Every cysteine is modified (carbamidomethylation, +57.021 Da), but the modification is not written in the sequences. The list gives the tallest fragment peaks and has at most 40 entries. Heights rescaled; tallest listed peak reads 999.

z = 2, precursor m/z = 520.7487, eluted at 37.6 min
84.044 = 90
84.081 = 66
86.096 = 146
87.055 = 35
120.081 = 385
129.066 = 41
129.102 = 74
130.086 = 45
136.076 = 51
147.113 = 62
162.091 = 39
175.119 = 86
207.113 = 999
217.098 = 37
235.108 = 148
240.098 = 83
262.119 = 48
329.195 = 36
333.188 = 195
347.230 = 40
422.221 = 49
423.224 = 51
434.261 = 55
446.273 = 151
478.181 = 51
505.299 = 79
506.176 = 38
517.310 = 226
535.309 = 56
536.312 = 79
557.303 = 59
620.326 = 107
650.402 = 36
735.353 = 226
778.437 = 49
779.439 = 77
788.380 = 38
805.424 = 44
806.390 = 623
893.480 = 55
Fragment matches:
ion	m/z
y1	147.113
y3	347.230
y4	434.261
y5	505.299
y6	620.326
y7	735.353
y8	806.390
b2	235.108
y1-H2O	129.102
y1-NH3	130.086
y8-H2O	788.380
b2-H2O	217.098
a2	207.113
Imm-K-NH3	84.081
Imm-L/I	86.096
Imm-F	120.081
Peptide call: SFADN[Deamidated]ASSLK
Confidence in the match: 0.99
Modifications: deamidation on N5
Molecular formula: C44H69N11O18
Monoisotopic mass: 1039.4822 Da
Error: +0.6 ppm
Bond coverage: 7 of 9
Source protein: Membrane-associated protein VIPP1, chloroplastic (VIPP1, Q03943)
Species: Pisum sativum
Stretches of unproven order: S1-F2, S8-L9

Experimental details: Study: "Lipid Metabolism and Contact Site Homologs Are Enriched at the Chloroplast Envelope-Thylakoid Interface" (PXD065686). organism=Lathyrus oleraceus. Sample conditions: material: chloroplast membrane fraction; extract: sucrose gradient membrane fraction, in-gel tryptic digest. The enzyme used for digestion was trypsin. The instrument in this experiment was Orbitrap Eclipse.